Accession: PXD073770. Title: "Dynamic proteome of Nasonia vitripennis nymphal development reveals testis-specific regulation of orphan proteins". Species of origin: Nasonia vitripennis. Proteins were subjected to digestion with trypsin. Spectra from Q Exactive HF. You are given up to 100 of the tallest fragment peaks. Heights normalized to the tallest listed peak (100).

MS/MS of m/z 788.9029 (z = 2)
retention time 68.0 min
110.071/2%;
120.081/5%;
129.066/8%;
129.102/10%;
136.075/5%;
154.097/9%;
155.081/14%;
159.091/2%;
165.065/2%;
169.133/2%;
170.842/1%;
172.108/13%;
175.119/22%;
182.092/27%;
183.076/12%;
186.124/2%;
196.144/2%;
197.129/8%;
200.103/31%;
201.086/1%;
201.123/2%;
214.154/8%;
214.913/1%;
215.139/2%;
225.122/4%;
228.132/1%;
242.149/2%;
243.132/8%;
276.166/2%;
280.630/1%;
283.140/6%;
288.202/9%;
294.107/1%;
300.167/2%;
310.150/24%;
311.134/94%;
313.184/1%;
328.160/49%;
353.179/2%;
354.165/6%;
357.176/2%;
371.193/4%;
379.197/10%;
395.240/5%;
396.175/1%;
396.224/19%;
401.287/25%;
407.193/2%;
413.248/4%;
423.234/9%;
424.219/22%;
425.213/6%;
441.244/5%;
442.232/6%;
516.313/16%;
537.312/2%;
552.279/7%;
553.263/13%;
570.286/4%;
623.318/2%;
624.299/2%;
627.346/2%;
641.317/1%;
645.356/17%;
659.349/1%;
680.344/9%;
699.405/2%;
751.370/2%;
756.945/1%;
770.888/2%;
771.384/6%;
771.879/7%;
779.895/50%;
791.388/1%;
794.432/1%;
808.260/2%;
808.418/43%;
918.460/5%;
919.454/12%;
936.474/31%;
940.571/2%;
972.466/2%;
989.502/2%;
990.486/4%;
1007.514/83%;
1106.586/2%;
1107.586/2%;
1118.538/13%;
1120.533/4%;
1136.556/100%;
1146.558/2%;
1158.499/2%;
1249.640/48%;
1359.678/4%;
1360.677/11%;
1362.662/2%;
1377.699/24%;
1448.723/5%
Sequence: QAQIEAQYEDLLR (confident)
Theoretical neutral mass: 1575.7893 Da
Precursor error: +1.2 ppm
Explained intensity: 84%
Bond coverage: 12 of 12
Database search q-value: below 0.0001
Neutral mass: 1575.791 Da
Residues the ladder does not order: none
Ion assignments:
175.119	y1
288.202	y2
401.287	y3
516.313	y4
645.356	y5
808.418	y6
936.474	y7
1007.514	y8
1136.556	y9
1249.640	y10
1377.699	y11
1448.723	y12
200.103	b2
328.160	b3
441.244	b4
570.286	b5
627.346	y5-H2O
791.388	y6-NH3
918.460	y7-H2O
919.454	y7-NH3
989.502	y8-H2O
990.486	y8-NH3
1118.538	y9-H2O
1359.678	y11-H2O
1360.677	y11-NH3
680.344	y11-H2O 2+
182.092	b2-H2O
183.076	b2-NH3
310.150	b3-H2O
311.134	b3-NH3
423.234	b4-H2O
424.219	b4-NH3
552.279	b5-H2O
553.263	b5-NH3
623.318	b6-H2O
624.299	b6-NH3
751.370	b7-H2O
1158.499	b10-H2O
172.108	a2
300.167	a3
413.248	a4
779.895	prec-H2O 2+
201.086	internal EA
214.154	internal QI-CO
215.139	internal IE-CO
225.122	internal IE-H2O
242.149	internal QI
243.132	internal IE
313.184	internal AQI
353.179	internal QIE-H2O
371.193	internal QIE
442.232	internal AQIE
136.075	imm(Y)